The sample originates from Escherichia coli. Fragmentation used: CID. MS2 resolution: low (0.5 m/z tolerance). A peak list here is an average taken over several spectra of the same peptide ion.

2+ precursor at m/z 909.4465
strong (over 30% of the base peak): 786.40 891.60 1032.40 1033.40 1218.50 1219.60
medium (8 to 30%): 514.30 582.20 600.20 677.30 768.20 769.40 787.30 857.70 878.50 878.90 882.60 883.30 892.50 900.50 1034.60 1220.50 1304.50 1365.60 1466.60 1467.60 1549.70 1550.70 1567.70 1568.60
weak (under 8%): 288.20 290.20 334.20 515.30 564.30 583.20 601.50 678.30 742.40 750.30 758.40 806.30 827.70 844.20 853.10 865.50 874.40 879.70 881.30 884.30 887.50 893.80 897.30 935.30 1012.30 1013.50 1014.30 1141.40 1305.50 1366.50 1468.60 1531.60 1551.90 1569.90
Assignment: LHTTFWPEEYPEIR
Est. probability: 99%
Monoisotopic mass: 1816.8784 Da; Bond coverage: 10 of 13; Protein match: Alpha-D-glucose 1-phosphate phosphatase YihX (yihX, P0A8Y3); Protein's organism: Escherichia coli; Order not shown by the fragments: L1-H2, P11-E12, I13-R14
Explained peaks: {"288.20": "y2", "334.20": "b3-H2O", "514.30": "y4", "515.30": "y4 iso1", "582.20": "b5-H2O", "600.20": "b5", "677.30": "y5", "678.30": "y5 iso1", "758.40": "a6", "768.20": "b6-H2O", "786.40": "b6", "787.30": "b6 iso1", "806.30": "y6", "865.50": "b7-H2O", "883.30": "b7", "884.30": "b7 iso1", "900.50": "parent-H2O²⁺", "935.30": "y7", "1012.30": "b8", "1032.40": "y8", "1033.40": "y8 iso1", "1141.40": "b9", "1218.50": "y9", "1219.60": "y9 iso1", "1304.50": "b10", "1305.50": "b10 iso1", "1365.60": "y10", "1366.50": "y10 iso1", "1466.60": "y11", "1467.60": "y11 iso1", "1549.70": "y12-H2O", "1567.70": "y12", "1568.60": "y12 iso1"}